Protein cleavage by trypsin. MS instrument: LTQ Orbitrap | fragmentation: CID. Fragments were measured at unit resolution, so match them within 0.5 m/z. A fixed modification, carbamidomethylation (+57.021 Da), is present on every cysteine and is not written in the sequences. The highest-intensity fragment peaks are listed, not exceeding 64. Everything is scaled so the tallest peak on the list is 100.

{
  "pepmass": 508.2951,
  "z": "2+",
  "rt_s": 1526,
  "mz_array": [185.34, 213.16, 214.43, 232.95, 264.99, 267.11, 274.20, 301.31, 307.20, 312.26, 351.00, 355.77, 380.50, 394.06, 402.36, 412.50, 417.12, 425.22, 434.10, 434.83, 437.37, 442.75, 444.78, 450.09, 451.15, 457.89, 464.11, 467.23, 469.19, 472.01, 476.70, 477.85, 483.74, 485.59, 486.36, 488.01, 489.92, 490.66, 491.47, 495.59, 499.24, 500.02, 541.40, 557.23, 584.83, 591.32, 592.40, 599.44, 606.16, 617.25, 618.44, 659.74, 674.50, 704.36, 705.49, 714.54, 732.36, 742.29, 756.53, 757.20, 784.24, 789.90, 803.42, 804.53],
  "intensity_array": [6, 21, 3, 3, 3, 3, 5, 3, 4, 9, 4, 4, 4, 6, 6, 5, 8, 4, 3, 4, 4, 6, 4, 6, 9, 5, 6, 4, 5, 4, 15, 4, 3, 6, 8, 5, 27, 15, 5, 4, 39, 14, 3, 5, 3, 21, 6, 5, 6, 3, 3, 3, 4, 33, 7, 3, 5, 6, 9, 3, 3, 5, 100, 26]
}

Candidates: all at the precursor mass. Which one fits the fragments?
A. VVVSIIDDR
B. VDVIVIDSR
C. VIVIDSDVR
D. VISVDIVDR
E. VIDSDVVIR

The answer is C, VIVIDSDVR.

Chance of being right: 0.95
Fragment assignments: 274.20 [y2], 591.32 [y5], 704.36 [y6], 803.42 [y7], 213.16 [b2], 312.26 [b3], 425.22 [b4], 499.24 [precursor-H2O 2+], 592.40 [y5 isotope], 705.49 [y6 isotope], 804.53 [y7 isotope]